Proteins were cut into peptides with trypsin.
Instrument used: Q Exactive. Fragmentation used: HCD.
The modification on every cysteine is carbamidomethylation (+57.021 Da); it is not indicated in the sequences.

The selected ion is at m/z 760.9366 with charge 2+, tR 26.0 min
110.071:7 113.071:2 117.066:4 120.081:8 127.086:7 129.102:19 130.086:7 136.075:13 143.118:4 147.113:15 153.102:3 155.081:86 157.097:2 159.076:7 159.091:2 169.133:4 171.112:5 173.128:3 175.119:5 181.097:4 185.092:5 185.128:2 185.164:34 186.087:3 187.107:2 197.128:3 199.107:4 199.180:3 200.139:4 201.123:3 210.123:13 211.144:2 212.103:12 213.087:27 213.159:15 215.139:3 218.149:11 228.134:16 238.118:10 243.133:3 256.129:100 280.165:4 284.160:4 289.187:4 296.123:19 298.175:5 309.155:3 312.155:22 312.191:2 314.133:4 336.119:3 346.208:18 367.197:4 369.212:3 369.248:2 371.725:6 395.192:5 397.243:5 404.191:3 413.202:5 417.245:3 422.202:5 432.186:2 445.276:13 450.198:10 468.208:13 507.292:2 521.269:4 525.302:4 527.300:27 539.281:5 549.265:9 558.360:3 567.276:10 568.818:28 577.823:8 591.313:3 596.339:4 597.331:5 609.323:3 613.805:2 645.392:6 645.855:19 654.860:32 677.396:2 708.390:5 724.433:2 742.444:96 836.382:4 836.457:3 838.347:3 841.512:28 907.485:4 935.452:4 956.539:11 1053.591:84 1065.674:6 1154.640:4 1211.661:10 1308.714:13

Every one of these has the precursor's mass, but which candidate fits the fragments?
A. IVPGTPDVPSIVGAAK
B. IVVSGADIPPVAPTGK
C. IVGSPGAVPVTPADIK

The peptide is IVPGTPDVPSIVGAAK (A). b and y ion matches: 19 for A, 4 for B and 4 for C.

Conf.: 99%
Ion assignments:
127.086	internal PG-CO
129.102	y1-H2O
130.086	y1-NH3
147.113	y1
155.081	internal PG
157.097	internal VG
159.076	internal GT
169.133	internal VP-CO
171.112	internal TP-CO
181.097	internal TP-H2O
185.092	internal PS
185.164	a2
197.128	internal VP
199.107	internal TP
200.139	y2-H2O
201.123	y2-NH3
213.087	internal PD
213.159	b2
218.149	y2
228.134	internal VGA
238.118	internal PGT-H2O
256.129	internal PGT
280.165	internal PSI-H2O
284.160	internal VPS
289.187	y3
296.123	internal TPD-H2O
298.175	internal PSI
312.155	internal PDV
314.133	internal TPD
346.208	y4
371.725	y8++
397.243	internal VPSI
413.202	internal TPDV
445.276	y5
468.208	internal PGTPD
525.302	internal PSIVGA
527.300	y11++
558.360	y6
567.276	internal PGTPDV
568.818	y12-H2O++
577.823	y12++
597.331	y13-H2O++
609.323	internal PDVPSI
645.392	y7
645.855	y14-H2O++
654.860	y14++
724.433	y8-H2O
742.444	y8
841.512	y9
956.539	y10
1053.591	y11
1154.640	y12
1211.661	y13
1308.714	y14